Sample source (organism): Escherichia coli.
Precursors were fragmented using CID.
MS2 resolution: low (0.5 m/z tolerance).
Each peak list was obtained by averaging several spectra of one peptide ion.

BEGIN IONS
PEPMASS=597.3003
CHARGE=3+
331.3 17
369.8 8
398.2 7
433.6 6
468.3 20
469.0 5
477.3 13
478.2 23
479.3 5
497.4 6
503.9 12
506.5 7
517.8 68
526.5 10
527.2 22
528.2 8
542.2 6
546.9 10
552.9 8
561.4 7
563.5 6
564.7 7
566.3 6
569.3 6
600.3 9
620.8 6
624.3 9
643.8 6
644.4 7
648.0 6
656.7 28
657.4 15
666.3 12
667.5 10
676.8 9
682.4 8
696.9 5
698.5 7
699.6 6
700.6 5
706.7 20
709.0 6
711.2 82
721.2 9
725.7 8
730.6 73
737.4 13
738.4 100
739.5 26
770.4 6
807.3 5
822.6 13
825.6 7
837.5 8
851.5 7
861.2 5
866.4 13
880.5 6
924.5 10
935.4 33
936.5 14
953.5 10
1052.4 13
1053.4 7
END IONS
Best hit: HLM(ox)PELESVFLM(ox)PSK
Reliability: 99%
Mods: oxidation on M3 and oxidation on M12
From protein: Phosphopantetheine adenylyltransferase (coaD, P0A6I6)
Organism: Escherichia coli
Residues the ladder does not order: H1-M3, P4-E5, P13-S14
Annotation:
331.3,y3
398.2,b3
468.3,b8-H2O++
477.3,b8++ or b4-H2O
478.2,y4
479.3,y4 M+1
517.8,b9-H2O++
527.2,y9++ or b9++
600.3,b10++
624.3,b5
656.7,b11++
696.9,y12++
730.6,b12++
737.4,b6
738.4,y6
739.5,y6 M+1
822.6,b14++
837.5,y7
866.4,b7
924.5,y8
935.4,b8-H2O
936.5,b8-H2O M+1
953.5,b8
1052.4,b9